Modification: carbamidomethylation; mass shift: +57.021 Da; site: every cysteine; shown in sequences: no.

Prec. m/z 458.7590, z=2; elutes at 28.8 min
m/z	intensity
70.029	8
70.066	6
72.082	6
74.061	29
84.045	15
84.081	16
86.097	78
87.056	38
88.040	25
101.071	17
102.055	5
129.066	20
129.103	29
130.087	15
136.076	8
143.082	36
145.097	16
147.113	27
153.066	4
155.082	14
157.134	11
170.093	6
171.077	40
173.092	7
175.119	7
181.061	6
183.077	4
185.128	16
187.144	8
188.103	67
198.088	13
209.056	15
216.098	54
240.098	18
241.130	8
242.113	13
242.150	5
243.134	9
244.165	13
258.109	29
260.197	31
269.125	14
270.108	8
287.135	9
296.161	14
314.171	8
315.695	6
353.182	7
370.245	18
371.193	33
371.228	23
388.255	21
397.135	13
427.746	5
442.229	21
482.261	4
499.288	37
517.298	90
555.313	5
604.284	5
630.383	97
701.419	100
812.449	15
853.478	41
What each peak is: {"147.113": "y1", "260.197": "y2", "388.255": "y3", "517.298": "y4", "630.383": "y5", "315.695": "y5^2", "701.419": "y6", "216.098": "b2", "287.135": "b3", "129.103": "y1-H2O", "130.087": "y1-NH3", "370.245": "y3-H2O", "371.228": "y3-NH3", "499.288": "y4-H2O", "198.088": "b2-H2O", "269.125": "b3-H2O", "270.108": "b3-NH3", "87.056": "a1", "188.103": "a2", "145.097": "int TA-CO", "155.082": "int TA-H2O", "157.134": "int AI-CO", "173.092": "int TA", "185.128": "int AI", "240.098": "int EQ-H2O", "242.150": "int QL", "243.134": "int IE", "258.109": "int EQ", "296.161": "int AIE-H2O", "314.171": "int AIE", "353.182": "int IEQ-H2O", "371.193": "int IEQ", "442.229": "int AIEQ", "74.061": "imm. T", "84.045": "imm. E-H2O", "84.081": "imm. K-NH3", "86.097": "imm. L/I", "101.071": "imm. Q", "102.055": "imm. E"}
Match: NTAIEQLK
Reliability: confident, 99%
Monoisotopic mass: 915.5025 Da
Error: +1.0 ppm
Share of listed intensity explained: 77%
Backbone bonds with an ion: 6 of 7
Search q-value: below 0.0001
Measured neutral mass: 915.503 Da

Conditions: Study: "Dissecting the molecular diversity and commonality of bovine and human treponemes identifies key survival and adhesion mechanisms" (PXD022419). Sample details: organism: Treponema phagedenis; material: cell pellet. The sample was digested using trypsin. Spectra were acquired on Q Exactive.